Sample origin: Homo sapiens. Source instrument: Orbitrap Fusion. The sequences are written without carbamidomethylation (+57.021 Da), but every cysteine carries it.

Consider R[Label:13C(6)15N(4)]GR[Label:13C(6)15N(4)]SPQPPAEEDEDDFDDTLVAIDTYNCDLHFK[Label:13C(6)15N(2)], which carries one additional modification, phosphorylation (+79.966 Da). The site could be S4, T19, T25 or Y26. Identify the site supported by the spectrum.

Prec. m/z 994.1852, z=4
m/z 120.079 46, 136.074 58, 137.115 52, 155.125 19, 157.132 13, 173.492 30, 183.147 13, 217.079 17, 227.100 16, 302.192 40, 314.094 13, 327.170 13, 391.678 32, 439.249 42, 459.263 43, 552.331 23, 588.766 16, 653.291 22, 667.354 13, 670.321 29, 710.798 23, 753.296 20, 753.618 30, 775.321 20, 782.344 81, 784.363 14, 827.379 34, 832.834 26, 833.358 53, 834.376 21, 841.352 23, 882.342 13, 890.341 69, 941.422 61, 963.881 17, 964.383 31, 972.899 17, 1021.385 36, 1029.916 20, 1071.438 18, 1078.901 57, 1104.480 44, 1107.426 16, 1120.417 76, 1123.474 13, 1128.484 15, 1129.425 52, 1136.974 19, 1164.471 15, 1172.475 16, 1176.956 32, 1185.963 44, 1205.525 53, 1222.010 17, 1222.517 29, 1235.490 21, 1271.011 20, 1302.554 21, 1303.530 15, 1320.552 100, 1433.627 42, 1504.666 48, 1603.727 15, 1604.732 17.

It sits on S4: R[Label:13C(6)15N(4)]GR[Label:13C(6)15N(4)]S[Phospho]PQPPAEEDEDDFDDTLVAIDTYNCDLHFK[Label:13C(6)15N(2)]. Agreement with b6 at 782.344, b15^2+ at 890.341 and b18^2+ at 1078.901 is found for S4 but not for T19. A modification at S4 accounts for b6 at 782.344, b15^2+ at 890.341 and y10 at 1320.552, whereas one at T25 does not. b6 at 782.344, b15^2+ at 890.341 and y10 at 1320.552 can be explained by S4 but not by Y26.

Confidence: high, 99%
Assignments: y1 (155.125); y2 (302.192); y3 (439.249); y4 (552.331); y5 (667.354); y6 (827.379); y7 (941.422); y8 (1104.480); y9 (1205.525); y10 (1320.552); y11 (1433.627); y12 (1504.666); y13 (1603.727); b6 (782.344); b6^2+ (391.678); b10^2+ (588.766); b11^2+ (653.291); b12^2+ (710.798); b13^2+ (775.321); b14^2+ (832.834); b15^2+ (890.341); b16^2+ (963.881); b17^2+ (1021.385); b18^2+ (1078.901); b19^2+ (1129.425); b19^3+ (753.296); b20^2+ (1185.963); b21^2+ (1235.490); b22^2+ (1271.011); y1-H2O (137.115); y10-H2O (1302.554); y10-NH3 (1303.530); b4-H3PO4 (459.263); b15-H3PO4^2+ (841.352); b18-H3PO4^2+ (1029.916); b19-H2O^2+ (1120.417); b20-H3PO4^2+ (1136.974); b20-H2O^2+ (1176.956); b22-H3PO4^2+ (1222.010); internal DT (217.079); imm F (120.079); imm Y (136.074); b19^3+ isotope (753.618); b16^2+ isotope (964.383); b22-H3PO4^2+ isotope (1222.517); y13 isotope (1604.732)